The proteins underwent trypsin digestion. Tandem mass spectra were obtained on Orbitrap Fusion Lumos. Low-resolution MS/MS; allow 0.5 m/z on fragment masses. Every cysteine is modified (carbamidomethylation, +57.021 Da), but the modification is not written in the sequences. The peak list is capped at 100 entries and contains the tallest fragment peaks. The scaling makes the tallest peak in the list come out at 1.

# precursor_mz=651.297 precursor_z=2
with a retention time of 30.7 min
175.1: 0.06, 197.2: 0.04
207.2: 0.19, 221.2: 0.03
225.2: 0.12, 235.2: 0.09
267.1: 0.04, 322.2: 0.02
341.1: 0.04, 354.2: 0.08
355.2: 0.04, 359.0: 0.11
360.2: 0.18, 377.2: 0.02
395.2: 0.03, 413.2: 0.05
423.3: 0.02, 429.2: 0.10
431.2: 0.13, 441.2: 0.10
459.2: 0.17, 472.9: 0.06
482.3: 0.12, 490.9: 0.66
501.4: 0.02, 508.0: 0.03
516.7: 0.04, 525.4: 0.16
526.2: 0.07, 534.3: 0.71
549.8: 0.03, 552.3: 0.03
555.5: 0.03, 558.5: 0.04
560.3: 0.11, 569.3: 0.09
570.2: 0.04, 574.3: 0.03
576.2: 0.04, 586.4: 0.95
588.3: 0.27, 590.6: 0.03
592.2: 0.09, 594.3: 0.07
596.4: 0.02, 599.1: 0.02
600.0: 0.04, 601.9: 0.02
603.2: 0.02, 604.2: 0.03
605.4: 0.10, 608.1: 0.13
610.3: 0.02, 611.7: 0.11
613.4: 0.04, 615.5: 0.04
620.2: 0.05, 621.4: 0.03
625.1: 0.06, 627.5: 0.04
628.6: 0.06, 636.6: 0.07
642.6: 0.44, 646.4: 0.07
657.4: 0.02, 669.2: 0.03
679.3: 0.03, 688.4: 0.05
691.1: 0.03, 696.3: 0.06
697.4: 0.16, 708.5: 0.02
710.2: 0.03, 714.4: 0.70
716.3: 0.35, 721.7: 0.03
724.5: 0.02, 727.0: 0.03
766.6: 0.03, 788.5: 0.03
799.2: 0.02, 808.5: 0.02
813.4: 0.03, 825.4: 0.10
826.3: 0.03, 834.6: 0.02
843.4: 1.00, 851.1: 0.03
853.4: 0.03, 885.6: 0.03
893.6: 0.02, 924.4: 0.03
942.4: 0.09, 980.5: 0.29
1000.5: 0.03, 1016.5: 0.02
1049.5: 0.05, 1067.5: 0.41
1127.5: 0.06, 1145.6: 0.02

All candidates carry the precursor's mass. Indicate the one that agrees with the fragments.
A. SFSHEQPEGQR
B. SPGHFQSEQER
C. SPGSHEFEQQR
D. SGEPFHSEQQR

SFSHEQPEGQR, labeled A. Compare the matched b and y ions: 19 for A, 4 for B, 6 for C and 5 for D.

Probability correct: 99%
Fragment ions: 175.1 [y1] | 207.2 [a2] | 235.2 [b2] | 322.2 [b3] | 359.0 [b6++] | 360.2 [y3] | 431.2 [a4] | 441.2 [b4-H2O] | 459.2 [b4] | 490.9 [y8++] | 525.4 [y9-H2O++] | 534.3 [y9++] | 569.3 [y5-NH3] | 586.4 [y5] | 588.3 [b5] | 608.1 [y10++] | 642.6 [prec-H2O++] | 688.4 [a6] | 696.3 [y6-H2O] | 697.4 [y6-NH3] | 714.4 [y6] | 716.3 [b6] | 813.4 [b7] | 825.4 [y7-H2O] | 843.4 [y7] | 924.4 [b8-H2O] | 942.4 [b8] | 980.5 [y8] | 1049.5 [y9-H2O] | 1067.5 [y9] | 1127.5 [b10]